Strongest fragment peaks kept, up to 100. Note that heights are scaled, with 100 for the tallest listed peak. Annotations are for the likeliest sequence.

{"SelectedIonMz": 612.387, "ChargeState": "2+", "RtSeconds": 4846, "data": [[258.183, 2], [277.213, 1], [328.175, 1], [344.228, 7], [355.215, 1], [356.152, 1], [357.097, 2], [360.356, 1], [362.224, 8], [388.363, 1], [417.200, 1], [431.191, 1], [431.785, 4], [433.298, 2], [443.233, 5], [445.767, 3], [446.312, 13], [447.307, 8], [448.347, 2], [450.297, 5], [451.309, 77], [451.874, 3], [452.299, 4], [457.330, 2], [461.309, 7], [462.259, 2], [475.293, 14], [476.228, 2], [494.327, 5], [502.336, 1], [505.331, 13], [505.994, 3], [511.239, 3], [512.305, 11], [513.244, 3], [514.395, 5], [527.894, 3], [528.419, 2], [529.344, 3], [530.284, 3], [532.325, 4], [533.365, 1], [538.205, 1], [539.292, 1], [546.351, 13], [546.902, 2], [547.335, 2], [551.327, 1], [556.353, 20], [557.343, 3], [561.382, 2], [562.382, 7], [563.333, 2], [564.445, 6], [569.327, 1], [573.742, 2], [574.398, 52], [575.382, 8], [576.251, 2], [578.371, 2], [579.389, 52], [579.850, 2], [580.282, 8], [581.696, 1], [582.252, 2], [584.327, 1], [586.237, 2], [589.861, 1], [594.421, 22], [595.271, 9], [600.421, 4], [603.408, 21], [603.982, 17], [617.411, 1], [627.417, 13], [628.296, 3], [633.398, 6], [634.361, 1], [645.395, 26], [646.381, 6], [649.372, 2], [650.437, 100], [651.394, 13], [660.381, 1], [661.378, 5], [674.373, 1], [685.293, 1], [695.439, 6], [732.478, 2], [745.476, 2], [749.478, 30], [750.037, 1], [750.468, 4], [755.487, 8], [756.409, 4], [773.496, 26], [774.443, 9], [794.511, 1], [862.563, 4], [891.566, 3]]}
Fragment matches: 650.437 [y3] | 451.309 [y1] | 579.389 [y2] | 749.478 [y4] | 645.395 [b6] | 556.353 [b5-H2O] | 475.293 [b4] | 505.331 [y6^2+] | 633.398 [y3-NH3] | 862.563 [y5] | 756.409 [b7-NH3] | 431.785 [y5^2+] | 547.335 [y7-NH3^2+] | 732.478 [y4-NH3]
Possible identities: {"LTFLVAQK(tmtpro)": 0.99}
PTMs: a TMTpro tag on K8 | Molecular formula: C52[13C]7H99N11[15N]2O14 | Calculated mass: 1222.7610 Da | From protein: Acetyl-CoA carboxylase 1 (ACACA, Q13085) | Residues: 1327-1334 | Species: Homo sapiens

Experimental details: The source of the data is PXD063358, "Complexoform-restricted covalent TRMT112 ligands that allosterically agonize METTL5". The analysed material came from Homo sapiens. Proteins were subjected to digestion with trypsin. Dissociation method: CID.